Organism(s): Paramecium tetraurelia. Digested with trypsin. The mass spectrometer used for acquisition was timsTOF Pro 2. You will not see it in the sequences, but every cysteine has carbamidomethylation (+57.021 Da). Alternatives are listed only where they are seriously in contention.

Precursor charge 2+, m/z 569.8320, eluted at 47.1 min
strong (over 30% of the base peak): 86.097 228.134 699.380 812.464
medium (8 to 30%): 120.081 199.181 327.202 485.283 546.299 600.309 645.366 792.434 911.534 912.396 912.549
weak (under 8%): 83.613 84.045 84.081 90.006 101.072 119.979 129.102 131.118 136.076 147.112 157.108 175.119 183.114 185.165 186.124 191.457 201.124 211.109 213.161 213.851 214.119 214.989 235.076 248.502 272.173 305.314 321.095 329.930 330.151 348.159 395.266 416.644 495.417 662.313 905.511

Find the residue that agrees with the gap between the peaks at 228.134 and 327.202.
The gap amounts to 99.068; the matching residue is valine (V) at residue mass 99.068.

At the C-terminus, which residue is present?
Arginine, R.

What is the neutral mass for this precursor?
By the relation M = (m/z − 1.00728) × 2, M is 1137.649 Da.

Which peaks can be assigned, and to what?
175.12 → y1
272.17 → y2
485.28 → y4
600.31 → y5
699.38 → y6
812.46 → y7
911.53 → y8
228.13 → b2
327.20 → b3
157.11 → y1-H2O
211.11 → b2-NH3
185.17 → internal VI-CO
186.12 → internal NV-CO
213.16 → internal VI
214.12 → internal NV
86.10 → imm(L/I)

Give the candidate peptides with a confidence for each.
1. INVIVDNVPR (very likely, 95%)

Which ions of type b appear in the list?
b2 and b3.

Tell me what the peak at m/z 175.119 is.
m/z 175.119 represents y1, namely the last residue (R), charge 1+.

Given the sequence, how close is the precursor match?
m/z (calc) = 569.8326; error = -1.0 ppm.

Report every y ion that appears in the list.
y1, y2, y4, y5, y6, y7 and y8.